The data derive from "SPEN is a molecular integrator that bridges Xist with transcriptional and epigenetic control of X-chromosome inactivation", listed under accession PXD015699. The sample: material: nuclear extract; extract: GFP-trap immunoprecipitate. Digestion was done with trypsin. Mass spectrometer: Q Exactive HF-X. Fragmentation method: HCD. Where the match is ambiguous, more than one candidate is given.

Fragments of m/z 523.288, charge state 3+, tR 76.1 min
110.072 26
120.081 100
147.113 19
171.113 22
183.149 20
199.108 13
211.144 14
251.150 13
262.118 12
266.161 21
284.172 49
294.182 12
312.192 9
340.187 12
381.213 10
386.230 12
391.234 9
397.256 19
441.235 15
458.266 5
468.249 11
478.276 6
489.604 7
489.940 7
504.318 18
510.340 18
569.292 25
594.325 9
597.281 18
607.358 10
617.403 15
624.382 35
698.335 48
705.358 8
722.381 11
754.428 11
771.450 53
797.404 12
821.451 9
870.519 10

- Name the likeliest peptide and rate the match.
  TPLEQEVFNLLHK, probable

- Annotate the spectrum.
  147.113 y1
284.172 y2
397.256 y3
510.340 y4
624.382 y5
771.450 y6
386.230 y6++
870.519 y7
489.604 y12+++
199.108 b2
312.192 b3
441.235 b4
569.292 b5
698.335 b6
797.404 b7
266.161 y2-H2O
607.358 y5-NH3
754.428 y6-NH3
294.182 b3-H2O
171.113 a2
183.149 int(PL-CO)
211.144 int(PL)
251.150 int(LH)
262.118 int(FN)
340.187 int(PLE)
468.249 int(PLEQ)
478.276 int(NLLH)
110.072 Imm-H
120.081 Imm-F
489.940 y12+++ isotope